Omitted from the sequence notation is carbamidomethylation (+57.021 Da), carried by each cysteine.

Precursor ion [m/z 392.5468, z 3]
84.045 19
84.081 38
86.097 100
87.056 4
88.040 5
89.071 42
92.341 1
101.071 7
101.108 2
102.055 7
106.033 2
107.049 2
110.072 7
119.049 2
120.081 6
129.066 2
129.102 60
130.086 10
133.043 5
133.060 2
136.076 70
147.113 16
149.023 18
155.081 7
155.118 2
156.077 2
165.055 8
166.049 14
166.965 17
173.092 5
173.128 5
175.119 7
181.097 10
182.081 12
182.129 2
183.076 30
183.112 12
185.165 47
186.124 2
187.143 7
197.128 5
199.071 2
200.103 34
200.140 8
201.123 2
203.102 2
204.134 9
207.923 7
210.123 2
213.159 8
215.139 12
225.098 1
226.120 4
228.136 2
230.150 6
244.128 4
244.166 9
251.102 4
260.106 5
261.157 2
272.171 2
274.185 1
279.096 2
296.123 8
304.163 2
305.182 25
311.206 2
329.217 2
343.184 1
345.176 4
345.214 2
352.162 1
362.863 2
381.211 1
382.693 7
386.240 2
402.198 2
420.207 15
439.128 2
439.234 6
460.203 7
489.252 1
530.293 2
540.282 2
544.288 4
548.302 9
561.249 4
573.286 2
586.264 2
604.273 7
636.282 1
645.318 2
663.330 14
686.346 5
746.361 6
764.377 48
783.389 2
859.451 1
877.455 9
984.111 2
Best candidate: AQVITDKDTGK - near certain
Modified residues: none | Elemental formula: C49H86N14O19 | Explained intensity: 51% | Protein match: Heterogeneous nuclear ribonucleoprotein A0,-like (hnrnpa0l, Q7ZU48) | Position in protein: 126-136 | Protein's organism: Danio rerio | Measured neutral mass: 1174.619 Da | Order not fixed by the main ion series: A1-Q2
Assignments:
Imm-Q-NH3	84.045
Imm-K-NH3	84.081
Imm-L/I	86.097
Imm-D	88.040
Imm-Q	101.071
Imm-K	101.108
y1-H2O	129.102
y1-NH3	130.086
y1	147.113
b2-NH3	183.076
y2-H2O	186.124
b2	200.103
y2	204.134
y3	305.182
int TDK	345.176
y7(2+)	382.693
y4-H2O	402.198
y4	420.207
y8(2+)	439.234
int TDKD	460.203
y5-H2O	530.293
y10-NH3(2+)	544.288
y5	548.302
y6-H2O	645.318
y6	663.330
y7-H2O	746.361
y7	764.377
y8-H2O	859.451
y8	877.455

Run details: The sample under study is from Danio rerio. Sample details: material: whole larvae; time: 6 days post fertilization. Proteins were cut into peptides with trypsin. The spectra were recorded on Q Exactive.